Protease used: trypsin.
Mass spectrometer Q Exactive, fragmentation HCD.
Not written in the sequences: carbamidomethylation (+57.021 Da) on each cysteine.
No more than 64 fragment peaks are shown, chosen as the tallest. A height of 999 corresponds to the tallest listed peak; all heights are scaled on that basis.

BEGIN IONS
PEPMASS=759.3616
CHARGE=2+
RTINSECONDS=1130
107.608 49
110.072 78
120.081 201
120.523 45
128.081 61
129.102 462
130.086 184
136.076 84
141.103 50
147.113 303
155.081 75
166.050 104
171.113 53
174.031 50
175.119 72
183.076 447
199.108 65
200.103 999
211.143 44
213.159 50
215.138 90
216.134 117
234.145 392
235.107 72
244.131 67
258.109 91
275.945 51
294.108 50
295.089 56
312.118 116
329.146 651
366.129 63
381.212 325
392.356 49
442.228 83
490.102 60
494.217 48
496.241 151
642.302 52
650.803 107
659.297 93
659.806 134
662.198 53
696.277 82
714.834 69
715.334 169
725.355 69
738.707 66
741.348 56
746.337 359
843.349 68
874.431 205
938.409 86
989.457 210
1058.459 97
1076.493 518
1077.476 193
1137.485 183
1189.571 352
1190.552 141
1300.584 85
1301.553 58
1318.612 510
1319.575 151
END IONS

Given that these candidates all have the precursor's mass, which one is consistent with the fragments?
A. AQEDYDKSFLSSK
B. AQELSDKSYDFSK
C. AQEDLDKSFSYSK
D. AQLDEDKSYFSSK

AQELSDKSYDFSK (B).

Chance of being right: 0.99
Peak assignments: imm(F) = 120.081, y1-18 = 129.102, y1-17 = 130.086, imm(Y) = 136.076, y1 = 147.113, b2-17 = 183.076, b2 = 200.103, y2-18 = 216.134, y2 = 234.145, int(FS) = 235.107, int(DK) = 244.131, int(QE) = 258.109, b3-17 = 312.118, b3 = 329.146, int(SYD) = 366.129, y3 = 381.212, b4 = 442.228, y4 = 496.241, y11-18^2 = 650.803, y5 = 659.297, y11^2 = 659.806, y12-18^2 = 714.834, y12-17^2 = 715.334, y6 = 746.337, y7 = 874.431, y8 = 989.457, y9 = 1076.493, y10 = 1189.571, y11 = 1318.612